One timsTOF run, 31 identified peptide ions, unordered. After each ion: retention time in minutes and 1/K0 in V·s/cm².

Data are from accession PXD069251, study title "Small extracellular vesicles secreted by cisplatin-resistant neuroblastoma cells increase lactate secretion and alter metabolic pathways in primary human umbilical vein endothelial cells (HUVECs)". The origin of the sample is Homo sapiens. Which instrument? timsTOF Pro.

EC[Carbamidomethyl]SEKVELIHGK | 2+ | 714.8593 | 11.8 min | 1.005
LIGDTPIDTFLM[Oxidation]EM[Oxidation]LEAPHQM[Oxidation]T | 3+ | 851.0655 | 53.4 min | 1.020
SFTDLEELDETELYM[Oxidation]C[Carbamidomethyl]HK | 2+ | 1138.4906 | 39.3 min | 1.282
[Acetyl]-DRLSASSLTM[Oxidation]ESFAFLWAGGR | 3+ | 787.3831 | 55.4 min | 1.033
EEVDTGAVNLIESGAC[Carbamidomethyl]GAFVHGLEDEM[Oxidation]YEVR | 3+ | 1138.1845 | 50.5 min | 1.116
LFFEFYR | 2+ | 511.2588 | 43.8 min | 0.851
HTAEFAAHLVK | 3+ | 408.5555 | 14.8 min | 0.752
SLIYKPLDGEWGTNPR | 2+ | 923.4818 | 32.7 min | 1.130
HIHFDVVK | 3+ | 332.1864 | 15.6 min | 0.705
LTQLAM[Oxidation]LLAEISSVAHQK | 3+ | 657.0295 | 56.0 min | 0.923
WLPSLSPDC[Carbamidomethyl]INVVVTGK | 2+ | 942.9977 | 48.6 min | 1.138
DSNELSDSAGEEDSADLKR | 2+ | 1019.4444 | 18.0 min | 1.134
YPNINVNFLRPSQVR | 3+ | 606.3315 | 36.6 min | 0.844
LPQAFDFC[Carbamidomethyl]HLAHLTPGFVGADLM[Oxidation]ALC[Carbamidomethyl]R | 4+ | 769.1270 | 53.7 min | 1.039
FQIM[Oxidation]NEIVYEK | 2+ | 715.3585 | 31.1 min | 1.016
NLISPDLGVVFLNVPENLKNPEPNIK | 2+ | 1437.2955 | 53.1 min | 1.392
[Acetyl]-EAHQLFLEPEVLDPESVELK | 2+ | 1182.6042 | 49.9 min | 1.273
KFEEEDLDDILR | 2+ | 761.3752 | 35.6 min | 1.033
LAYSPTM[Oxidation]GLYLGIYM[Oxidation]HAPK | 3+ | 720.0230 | 38.8 min | 0.990
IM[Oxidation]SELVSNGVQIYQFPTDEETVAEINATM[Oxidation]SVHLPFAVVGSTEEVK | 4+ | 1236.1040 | 55.7 min | 1.252
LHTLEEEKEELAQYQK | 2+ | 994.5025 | 23.4 min | 1.184
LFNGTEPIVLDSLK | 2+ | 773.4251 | 44.1 min | 1.026
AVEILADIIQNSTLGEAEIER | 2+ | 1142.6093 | 55.7 min | 1.309
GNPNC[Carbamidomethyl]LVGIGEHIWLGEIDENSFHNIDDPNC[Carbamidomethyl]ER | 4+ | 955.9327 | 48.7 min | 1.064
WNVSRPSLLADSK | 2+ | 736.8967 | 27.5 min | 1.017
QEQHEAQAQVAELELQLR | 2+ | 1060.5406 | 33.0 min | 1.197
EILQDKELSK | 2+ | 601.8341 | 15.4 min | 0.925
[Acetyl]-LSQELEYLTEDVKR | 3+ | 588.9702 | 42.9 min | 0.863
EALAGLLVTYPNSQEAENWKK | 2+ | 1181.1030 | 39.0 min | 1.283
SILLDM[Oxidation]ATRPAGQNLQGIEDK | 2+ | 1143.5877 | 31.4 min | 1.246
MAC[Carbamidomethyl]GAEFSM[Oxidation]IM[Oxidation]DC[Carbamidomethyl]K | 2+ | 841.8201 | 24.9 min | 1.055